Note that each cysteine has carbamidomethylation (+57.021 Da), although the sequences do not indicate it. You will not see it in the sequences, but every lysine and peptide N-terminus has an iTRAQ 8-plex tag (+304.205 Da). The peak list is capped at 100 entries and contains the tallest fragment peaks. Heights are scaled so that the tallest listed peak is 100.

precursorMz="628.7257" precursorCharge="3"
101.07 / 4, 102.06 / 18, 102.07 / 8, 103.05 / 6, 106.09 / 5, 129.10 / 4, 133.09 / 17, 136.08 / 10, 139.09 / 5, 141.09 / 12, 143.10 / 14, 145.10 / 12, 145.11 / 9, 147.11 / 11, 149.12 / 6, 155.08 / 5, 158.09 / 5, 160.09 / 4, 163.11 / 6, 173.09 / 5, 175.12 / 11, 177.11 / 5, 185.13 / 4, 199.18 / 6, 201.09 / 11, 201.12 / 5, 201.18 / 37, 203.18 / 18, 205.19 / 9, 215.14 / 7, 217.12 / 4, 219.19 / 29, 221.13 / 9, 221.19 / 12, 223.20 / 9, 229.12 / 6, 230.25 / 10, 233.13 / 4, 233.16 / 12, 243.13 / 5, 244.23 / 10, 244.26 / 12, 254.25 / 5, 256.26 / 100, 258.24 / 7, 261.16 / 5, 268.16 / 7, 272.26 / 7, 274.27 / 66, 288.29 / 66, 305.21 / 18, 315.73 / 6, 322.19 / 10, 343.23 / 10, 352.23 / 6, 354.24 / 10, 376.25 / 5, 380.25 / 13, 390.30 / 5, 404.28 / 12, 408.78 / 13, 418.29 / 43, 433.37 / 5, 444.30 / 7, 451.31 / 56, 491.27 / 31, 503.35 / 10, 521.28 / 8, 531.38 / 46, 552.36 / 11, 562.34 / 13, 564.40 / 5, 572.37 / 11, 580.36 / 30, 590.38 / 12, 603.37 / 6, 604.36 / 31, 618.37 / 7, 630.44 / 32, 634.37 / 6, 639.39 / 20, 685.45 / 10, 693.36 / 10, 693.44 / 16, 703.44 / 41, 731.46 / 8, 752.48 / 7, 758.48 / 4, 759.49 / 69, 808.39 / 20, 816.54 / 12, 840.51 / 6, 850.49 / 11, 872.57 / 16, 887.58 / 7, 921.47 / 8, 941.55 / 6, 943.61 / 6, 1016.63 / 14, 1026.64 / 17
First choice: ILVELATFLEK, probability 99%
Modified residues: only the fixed ones
Formula: C75[13C]14H150N18[15N]2O23
Calculated monoisotopic mass: 1883.1593 Da
Matched intensity: 27%
Bonds covered: 10 of 10
Residues whose order the peaks leave open: none
Assigned peaks: 451.31 is y1+; 580.36 is y2+; 693.44 is y3+; 840.51 is y4+; 941.55 is y5+; 418.29 is b1+; 531.38 is b2+; 630.44 is b3+; 759.49 is b4+; 872.57 is b5+; 943.61 is b6+; 562.34 is y2-H2O+; 1026.64 is b7-H2O+; 390.30 is a1+; 102.06 is immonium E; 305.21 is whole tag
Further peaks fit a co-eluting peptide: VVSIIAELLSTK (3+, m/z 627.73): 503.35 is b2+; 552.36 is y2+; 590.38 is b3+; 639.39 is y3+; 816.54 is b5+; 887.58 is b6+; 1016.63 is b7+

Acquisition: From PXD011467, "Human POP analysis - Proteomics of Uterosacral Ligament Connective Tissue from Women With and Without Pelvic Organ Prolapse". Sample: Homo sapiens. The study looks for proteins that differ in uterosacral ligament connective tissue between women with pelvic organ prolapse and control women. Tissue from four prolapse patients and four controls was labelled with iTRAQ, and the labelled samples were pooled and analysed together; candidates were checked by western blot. Conditions of this sample: material: uterosacral ligament connective tissue. Protease for the digest: trypsin. Acquired on Q Exactive.